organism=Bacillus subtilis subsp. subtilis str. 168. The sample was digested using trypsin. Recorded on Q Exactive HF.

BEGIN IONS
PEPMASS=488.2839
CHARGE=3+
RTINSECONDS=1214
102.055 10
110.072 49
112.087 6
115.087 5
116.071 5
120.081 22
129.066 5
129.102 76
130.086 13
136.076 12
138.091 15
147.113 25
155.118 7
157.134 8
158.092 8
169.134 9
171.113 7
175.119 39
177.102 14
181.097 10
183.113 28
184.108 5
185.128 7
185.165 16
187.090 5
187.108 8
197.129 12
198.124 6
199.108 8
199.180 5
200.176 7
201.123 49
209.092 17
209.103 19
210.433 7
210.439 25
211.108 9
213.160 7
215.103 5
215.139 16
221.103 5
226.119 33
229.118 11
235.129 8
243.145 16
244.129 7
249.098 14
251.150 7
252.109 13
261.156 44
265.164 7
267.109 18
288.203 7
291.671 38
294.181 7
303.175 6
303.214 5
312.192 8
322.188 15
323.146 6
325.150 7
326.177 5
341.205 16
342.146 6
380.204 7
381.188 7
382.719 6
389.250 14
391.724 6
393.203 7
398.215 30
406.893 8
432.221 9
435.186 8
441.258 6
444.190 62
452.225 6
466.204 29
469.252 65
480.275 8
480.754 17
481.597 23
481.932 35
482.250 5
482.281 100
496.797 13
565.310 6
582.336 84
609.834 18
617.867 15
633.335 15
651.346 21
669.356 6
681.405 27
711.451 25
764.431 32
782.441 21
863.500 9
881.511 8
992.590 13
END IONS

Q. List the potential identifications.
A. EVNKPTLVIAHNK
Chance of being right: 99%

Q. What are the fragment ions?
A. y1 (147.113), y2 (261.156), y3 (398.215), y4 (469.252), y4 2+ (235.129), y5 (582.336), y5 2+ (291.671), y6 (681.405), y6 2+ (341.205), y9 (992.590), y9 2+ (496.797), y11 2+ (617.867), b2 (229.118), b6 (669.356), b7 (782.441), b7 2+ (391.724), b8 (881.511), b8 2+ (441.258), y1-H2O (129.102), y1-NH3 (130.086), y2-H2O (243.145), y2-NH3 (244.129), y3-H2O (380.204), y3-NH3 (381.188), y4-NH3 (452.225), y5-NH3 (565.310), b2-H2O (211.108), b3-H2O (325.150), b6-H2O (651.346), b6-H2O 2+ (326.177), b7-H2O (764.431), b7-H2O 2+ (382.719), b8-H2O (863.500), a1 (102.055), a2 (201.123), precursor-H2O 3+ (482.281), internal-IA-CO (157.134), internal-PT-CO (171.113), internal-PT-H2O (181.097), internal-IA (185.128), internal-LV-CO (185.165), internal-TL-H2O (197.129), internal-PT (199.108), internal-AH (209.103), internal-LV (213.160), internal-TL (215.139), internal-HN (252.109), internal-PTL-H2O (294.181), internal-PTL (312.192), internal-IAH (322.188), internal-AHN (323.146), imm. H (110.072)

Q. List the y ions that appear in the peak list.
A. y1, y2, y3, y4, y5, y6, y9 and y11.

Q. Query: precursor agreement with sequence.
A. m/z calculated: 488.2841. Resulting error: -0.3 ppm.

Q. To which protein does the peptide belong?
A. UvrABC system protein B (uvrB, P37954), residues 55 to 67.